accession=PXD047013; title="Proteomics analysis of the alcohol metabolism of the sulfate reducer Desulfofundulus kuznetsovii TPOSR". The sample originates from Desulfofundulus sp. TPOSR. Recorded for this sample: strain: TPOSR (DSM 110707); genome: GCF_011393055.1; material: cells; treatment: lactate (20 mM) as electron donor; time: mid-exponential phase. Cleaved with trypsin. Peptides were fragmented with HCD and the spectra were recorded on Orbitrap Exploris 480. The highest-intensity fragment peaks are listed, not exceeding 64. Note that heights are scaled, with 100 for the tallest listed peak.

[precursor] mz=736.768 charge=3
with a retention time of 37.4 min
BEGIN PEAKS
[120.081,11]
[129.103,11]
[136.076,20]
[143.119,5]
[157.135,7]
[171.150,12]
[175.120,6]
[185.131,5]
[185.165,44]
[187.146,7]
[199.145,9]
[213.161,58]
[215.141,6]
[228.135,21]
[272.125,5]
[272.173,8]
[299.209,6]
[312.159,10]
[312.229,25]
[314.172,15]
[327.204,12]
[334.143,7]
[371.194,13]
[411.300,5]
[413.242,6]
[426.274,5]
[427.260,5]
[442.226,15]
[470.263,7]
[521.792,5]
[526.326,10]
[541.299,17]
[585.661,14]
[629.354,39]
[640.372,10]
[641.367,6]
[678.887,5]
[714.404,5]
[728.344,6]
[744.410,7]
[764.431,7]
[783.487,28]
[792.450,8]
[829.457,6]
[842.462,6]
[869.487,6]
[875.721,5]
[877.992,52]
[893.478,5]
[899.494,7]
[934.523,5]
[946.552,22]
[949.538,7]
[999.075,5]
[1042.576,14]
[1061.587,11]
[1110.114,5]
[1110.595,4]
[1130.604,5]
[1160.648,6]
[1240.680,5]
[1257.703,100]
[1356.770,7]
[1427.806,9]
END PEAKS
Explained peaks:
m/z 783.49: y7
m/z 946.55: y8
m/z 1061.59: y9
m/z 1160.65: y10
m/z 1257.70: y11
m/z 629.35: y11++
m/z 1356.77: y12
m/z 678.89: y12++
m/z 1427.81: y13
m/z 714.40: y13++
m/z 792.45: y15++
m/z 899.49: y17++
m/z 213.16: b2
m/z 312.23: b3
m/z 411.30: b4
m/z 526.33: b5
m/z 129.10: y1-H2O
m/z 1240.68: y11-NH3
m/z 185.17: a2
m/z 171.15: int VV-CO
m/z 199.15: int VV
m/z 228.14: int LN
m/z 272.13: int DVG
m/z 312.16: int PVD
m/z 314.17: int VVD
m/z 327.20: int VLN
m/z 371.19: int VDVG
m/z 413.24: int VVVD
m/z 136.08: imm. Y
Plausible peptides:
1. LVVVDVGVAVPVDYPGVLNRK (0.99)
Calculated monoisotopic mass: 2207.2678 Da | Intensity explained: 64% | Protein match: Nicotinate-nucleotide--dimethylbenzimidazole phosphoribosyltransferase (cobT, A0A1M6EZJ1) | Observed mass: 2207.282 Da